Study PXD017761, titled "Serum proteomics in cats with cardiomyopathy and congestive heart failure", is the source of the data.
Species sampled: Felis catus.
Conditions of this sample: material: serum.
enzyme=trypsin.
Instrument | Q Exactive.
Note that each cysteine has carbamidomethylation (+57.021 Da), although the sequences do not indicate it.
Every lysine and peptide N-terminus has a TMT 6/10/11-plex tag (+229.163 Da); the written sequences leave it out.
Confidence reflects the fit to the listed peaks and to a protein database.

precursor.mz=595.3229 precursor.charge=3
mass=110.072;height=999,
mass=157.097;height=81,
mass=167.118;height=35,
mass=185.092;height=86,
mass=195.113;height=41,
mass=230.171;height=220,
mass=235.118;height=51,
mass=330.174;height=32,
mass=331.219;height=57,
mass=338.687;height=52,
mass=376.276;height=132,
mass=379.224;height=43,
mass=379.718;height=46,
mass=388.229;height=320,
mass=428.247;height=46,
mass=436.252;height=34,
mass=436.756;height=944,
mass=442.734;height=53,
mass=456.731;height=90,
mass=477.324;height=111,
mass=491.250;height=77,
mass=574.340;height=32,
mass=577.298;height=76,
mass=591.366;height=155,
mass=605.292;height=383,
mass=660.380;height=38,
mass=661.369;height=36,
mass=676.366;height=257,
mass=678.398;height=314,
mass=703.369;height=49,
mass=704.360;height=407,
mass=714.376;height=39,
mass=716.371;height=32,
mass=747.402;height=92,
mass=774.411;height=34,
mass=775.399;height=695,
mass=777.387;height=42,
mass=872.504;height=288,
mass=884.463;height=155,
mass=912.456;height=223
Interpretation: TCNVAHPPSNTK
How sure: near certain, 99%
Mods: only the fixed ones
Chemical formula: C70[13C]8H128N20[15N]2O23S
Monoisotopic mass: 1782.9452 Da
Bonds covered: 11 of 11
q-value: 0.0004
Observed mass: 1782.947 Da
Residues the ladder does not order: none
Fragment annotation:
- 110.072: Imm-H
- 157.097: PS-CO internal
- 167.118: PP-CO internal
- 185.092: PS internal
- 195.113: PP internal
- 230.171: intact tag
- 235.118: HP internal
- 331.219: b1
- 376.276: y1
- 379.224: y5-H2O^2
- 379.718: y5-NH3^2
- 388.229: y5^2
- 428.247: y6-NH3^2
- 436.756: y6^2
- 456.731: b6^2
- 477.324: y2
- 491.250: b2
- 574.340: y3-NH3
- 577.298: a3
- 591.366: y3
- 605.292: b3
- 661.369: y4-NH3
- 676.366: a4
- 678.398: y4
- 704.360: b4
- 747.402: a5
- 775.399: b5
- 872.504: y6
- 884.463: a6
- 912.456: b6